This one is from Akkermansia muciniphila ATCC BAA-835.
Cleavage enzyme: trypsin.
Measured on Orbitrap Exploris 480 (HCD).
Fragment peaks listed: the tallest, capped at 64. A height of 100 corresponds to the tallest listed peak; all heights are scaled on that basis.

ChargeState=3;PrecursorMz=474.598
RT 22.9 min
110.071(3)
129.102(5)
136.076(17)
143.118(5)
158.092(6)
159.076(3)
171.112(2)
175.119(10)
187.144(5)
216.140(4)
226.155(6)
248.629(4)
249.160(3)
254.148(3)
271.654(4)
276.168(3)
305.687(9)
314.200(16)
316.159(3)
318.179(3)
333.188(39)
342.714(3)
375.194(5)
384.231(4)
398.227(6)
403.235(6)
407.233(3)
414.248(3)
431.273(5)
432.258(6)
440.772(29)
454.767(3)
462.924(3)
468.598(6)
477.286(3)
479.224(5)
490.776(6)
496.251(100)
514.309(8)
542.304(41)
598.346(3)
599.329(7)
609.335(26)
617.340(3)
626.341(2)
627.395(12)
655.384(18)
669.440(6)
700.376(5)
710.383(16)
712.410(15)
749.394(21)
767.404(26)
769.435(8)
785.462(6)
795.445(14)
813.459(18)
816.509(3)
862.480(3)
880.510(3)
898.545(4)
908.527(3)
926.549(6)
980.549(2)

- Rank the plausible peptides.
  GLRSQIGTLYGTR
Certainty: 90%

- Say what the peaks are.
  136.076 immonium Y | 143.118 a2 | 158.092 y1-17 | 159.076 internal-GT | 171.112 b2 | 175.119 y1 | 248.629 y4^2+ | 271.654 b5^2+ | 276.168 y2 | 316.159 y3-17 | 333.188 y3 | 398.227 b8-18^2+ | 407.233 b8^2+ | 414.248 b4 | 454.767 b9-18^2+ | 468.598 prec-18^3+ | 479.224 y4-17 | 496.251 y4 | 514.309 a5 | 542.304 b5 | 609.335 y5 | 617.340 y11-18^2+ | 626.341 y11^2+ | 627.395 a6 | 655.384 b6 | 710.383 y6 | 712.410 b7 | 749.394 y7-18 | 767.404 y7 | 785.462 a8 | 795.445 b8-18 | 813.459 b8 | 862.480 y8-18 | 898.545 a9 | 908.527 b9-18 | 926.549 b9